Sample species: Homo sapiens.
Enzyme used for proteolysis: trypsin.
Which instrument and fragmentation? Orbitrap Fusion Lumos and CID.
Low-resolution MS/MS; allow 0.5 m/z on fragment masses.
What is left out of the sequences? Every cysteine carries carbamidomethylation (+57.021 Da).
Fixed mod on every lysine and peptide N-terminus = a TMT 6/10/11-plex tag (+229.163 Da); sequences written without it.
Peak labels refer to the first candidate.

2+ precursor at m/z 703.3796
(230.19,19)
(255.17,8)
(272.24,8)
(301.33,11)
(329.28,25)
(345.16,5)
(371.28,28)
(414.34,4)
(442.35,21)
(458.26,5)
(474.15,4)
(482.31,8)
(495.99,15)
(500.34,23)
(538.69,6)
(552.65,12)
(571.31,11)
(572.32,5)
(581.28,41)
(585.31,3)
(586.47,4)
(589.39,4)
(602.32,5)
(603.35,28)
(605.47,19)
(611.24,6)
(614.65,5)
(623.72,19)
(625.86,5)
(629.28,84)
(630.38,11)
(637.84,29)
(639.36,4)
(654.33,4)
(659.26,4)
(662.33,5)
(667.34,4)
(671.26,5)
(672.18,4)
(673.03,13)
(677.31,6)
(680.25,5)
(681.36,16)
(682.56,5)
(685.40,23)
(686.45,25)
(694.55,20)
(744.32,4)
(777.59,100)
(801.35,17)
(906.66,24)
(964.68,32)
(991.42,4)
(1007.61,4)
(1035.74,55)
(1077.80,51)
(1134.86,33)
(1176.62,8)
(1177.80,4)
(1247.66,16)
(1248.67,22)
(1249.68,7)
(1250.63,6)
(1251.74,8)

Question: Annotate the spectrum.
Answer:
255.17	y2-17
272.24	y2
301.33	a1
329.28	b1
371.28	y3
414.34	a2
442.35	b2
482.31	y4-18
500.34	y4
605.47	b3
629.28	y5
630.38	y5 13C
662.33	b4
694.55	parent-18^2
744.32	y6
777.59	b5
801.35	y7
906.66	b6
964.68	y8
1007.61	a7
1035.74	b7
1077.80	y9
1134.86	b8

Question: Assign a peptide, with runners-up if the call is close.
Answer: {"VLYGDEEVPR": "almost certain, 99%"}

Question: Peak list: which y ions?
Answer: y2, y3, y4, y5, y6, y7, y8 and y9.

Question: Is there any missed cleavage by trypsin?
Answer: None.

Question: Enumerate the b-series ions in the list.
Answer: b1, b2, b3, b4, b5, b6, b7 and b8.

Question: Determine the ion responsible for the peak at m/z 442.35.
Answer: At m/z 442.35: b2, corresponding to the first 2 residues (VL), charge 1+.